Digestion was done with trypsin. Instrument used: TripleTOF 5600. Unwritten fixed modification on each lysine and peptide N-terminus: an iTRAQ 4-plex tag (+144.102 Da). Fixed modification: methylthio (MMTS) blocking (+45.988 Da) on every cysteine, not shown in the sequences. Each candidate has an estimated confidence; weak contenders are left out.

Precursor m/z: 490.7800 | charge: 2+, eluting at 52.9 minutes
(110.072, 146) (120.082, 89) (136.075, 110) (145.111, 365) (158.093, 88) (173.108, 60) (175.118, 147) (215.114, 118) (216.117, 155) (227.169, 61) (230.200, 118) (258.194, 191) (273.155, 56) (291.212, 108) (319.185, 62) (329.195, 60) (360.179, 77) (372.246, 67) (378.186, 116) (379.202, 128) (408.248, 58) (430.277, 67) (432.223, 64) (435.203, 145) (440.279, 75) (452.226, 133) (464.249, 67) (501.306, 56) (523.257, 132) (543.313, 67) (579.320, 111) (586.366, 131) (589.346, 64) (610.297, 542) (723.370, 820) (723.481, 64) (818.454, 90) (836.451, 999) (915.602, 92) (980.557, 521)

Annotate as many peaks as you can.
175.118 (y1 +R); 452.226 (y4 +GYG); 523.257 (y5 +A); 610.297 (y6 +S); 723.370 (y7 +L); 258.194 (b1 +L); 586.366 (b5); 158.093 (y1-NH3); 215.114 (y2-NH3); 435.203 (y4-NH3); 230.200 (a1); 980.557 (precursor); 136.075 (imm. Y)

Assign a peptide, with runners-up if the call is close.
LLSAGYGR (almost certain)

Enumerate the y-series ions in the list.
y1, y4, y5, y6 and y7.